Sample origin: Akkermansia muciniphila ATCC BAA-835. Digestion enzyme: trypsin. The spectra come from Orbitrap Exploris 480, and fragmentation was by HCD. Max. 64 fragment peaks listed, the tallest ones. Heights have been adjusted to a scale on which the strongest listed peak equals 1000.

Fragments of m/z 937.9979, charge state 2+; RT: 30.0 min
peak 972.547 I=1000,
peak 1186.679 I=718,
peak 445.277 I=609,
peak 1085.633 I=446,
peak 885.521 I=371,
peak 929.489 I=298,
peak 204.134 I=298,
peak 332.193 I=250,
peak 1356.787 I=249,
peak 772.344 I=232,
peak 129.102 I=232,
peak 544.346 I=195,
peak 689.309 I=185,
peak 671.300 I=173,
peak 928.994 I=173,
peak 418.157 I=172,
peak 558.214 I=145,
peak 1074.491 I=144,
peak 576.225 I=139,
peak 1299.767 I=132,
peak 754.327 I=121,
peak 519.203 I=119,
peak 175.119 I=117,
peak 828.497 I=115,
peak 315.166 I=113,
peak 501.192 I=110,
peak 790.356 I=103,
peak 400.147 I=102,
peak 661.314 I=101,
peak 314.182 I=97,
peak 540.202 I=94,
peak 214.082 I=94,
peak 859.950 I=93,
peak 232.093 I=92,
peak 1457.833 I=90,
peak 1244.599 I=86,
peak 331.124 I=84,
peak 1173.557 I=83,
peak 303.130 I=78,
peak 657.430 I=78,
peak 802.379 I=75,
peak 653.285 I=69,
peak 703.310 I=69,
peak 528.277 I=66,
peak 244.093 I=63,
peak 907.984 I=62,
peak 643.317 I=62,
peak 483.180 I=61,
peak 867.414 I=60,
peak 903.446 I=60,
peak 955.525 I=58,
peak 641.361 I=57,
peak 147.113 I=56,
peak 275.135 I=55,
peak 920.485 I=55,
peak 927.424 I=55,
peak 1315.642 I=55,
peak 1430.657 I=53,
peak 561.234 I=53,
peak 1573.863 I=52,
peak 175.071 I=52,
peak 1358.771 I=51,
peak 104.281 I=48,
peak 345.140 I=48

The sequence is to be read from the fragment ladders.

The precursor at m/z 937.9979 with charge 2+ has a neutral mass of 1873.981 Da.

y-ion ladder, read starting at the C-terminus, from H2O plus a proton (19.018):
y1 147.113: +128.095 = K
y2 204.134: +57.021 = G
y3 332.193: +128.059 = Q
y4 445.277: +113.084 = L/I
y5 544.346: +99.069 = V
y6 657.430: +113.084 = L/I
y8 828.497: +171.067 = a gap that may be G + N (this step gives no order)
y9 885.521: +57.024 = G
y10 972.547: +87.026 = S
y11 1085.633: +113.086 = L/I
y12 1186.679: +101.046 = T
y13 1299.767: +113.088 = L/I
y14 1356.787: +57.020 = G
y15 1457.833: +101.046 = T
Last y ion to whole peptide (MH+): 417.16 = a gap, left open

b ions read from the N-terminal end; the starting point is a proton (1.007):
b2 175.071: +174.064 = a gap that may be A + C, or S + S (this step gives no order)
b3 232.093: +57.022 = G
b4 303.130: +71.037 = A
b5 418.157: +115.027 = D
b6 519.203: +101.046 = T
b7 576.225: +57.022 = G
b8 689.309: +113.084 = L/I
b9 790.356: +101.047 = T
b10 903.446: +113.090 = L/I

Combined: <174.064>GADTGLTLSG<171.067>LVLQGK. These steps give only the mass of each gap. Read L as L or I.

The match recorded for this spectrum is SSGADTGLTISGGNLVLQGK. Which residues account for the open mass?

174.064 = SS (calculated 174.064)
171.067 = GN (calculated 171.064)
Whole peptide: calculated 1873.975 Da, measured 1873.981.

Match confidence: 0.99
Peaks accounted for: {"y1": 147.113, "y2": 204.134, "y3": 332.193, "y4": 445.277, "y5": 544.346, "y6": 657.430, "y8": 828.497, "y9": 885.521, "y10": 972.547, "y11": 1085.633, "y12": 1186.679, "y13": 1299.767, "y14": 1356.787, "y15": 1457.833, "b2": 175.071, "b3": 232.093, "b4": 303.130, "b5": 418.157, "b6": 519.203, "b7": 576.225, "b8": 689.309, "b9": 790.356, "b10": 903.446, "y1-H2O": 129.102, "y3-H2O": 314.182, "y3-NH3": 315.166, "y10-NH3": 955.525, "b3-H2O": 214.082, "b5-H2O": 400.147, "b6-H2O": 501.192, "b7-H2O": 558.214, "b8-H2O": 671.300, "b9-H2O": 772.344, "a4": 275.135, "a8": 661.314, "parent-H2O^2+": 928.994, "parent-NH3^2+": 929.489, "int. GAD": 244.093, "int. SGAD": 331.124, "int. GADT": 345.140}